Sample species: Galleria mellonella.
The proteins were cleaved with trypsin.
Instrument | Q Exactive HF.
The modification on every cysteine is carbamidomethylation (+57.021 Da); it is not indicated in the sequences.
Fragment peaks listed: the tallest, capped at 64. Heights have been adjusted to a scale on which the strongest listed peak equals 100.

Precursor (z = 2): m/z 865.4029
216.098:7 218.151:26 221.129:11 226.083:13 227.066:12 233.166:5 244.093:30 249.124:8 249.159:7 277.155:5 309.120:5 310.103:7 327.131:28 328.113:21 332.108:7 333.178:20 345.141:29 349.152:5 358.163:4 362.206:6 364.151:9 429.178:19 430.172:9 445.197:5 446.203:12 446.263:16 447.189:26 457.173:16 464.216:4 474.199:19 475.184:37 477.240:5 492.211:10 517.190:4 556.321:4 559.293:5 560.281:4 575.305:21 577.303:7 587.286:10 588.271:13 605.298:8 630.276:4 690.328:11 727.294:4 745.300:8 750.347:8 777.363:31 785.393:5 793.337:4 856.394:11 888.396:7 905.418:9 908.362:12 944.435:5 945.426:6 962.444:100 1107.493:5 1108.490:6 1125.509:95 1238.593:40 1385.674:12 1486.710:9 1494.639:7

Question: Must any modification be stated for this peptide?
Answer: No.

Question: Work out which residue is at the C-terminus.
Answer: K, that is, lysine.

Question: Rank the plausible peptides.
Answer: QDTFLYGQSDELDAK
Posterior probability: 99%
Alternatives: none in contention

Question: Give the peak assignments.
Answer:
216.098 → a2
218.151 → y2
221.129 → internal TF-CO
226.083 → b2-H2O
227.066 → b2-NH3
244.093 → b2
249.124 → internal TF
249.159 → internal LY-CO
277.155 → internal LY
327.131 → b3-H2O
328.113 → b3-NH3
332.108 → internal SDE
333.178 → y3
345.141 → b3
349.152 → internal YGQ
358.163 → internal DEL
362.206 → internal TFL
364.151 → internal DTF
445.197 → internal SDEL
446.263 → y4
464.216 → a4
474.199 → b4-H2O
475.184 → b4-NH3
492.211 → b4
575.305 → y5
577.303 → a5
587.286 → b5-H2O
588.271 → b5-NH3
605.298 → b5
690.328 → y6
750.347 → b6-H2O
777.363 → y7
856.394 → precursor-H2O^2
888.396 → y8-NH3
905.418 → y8
944.435 → y9-H2O
945.426 → y9-NH3
962.444 → y9
1107.493 → y10-H2O
1108.490 → y10-NH3
1125.509 → y10
1238.593 → y11
1385.674 → y12
1486.710 → y13
1494.639 → b13-H2O

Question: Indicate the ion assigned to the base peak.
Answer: The peak at m/z 962.444 comes from y9, that is, the last 9 residues (GQSDELDAK), charge 1+.

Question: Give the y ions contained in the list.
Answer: y2, y3, y4, y5, y6, y7, y8, y9, y10, y11, y12 and y13.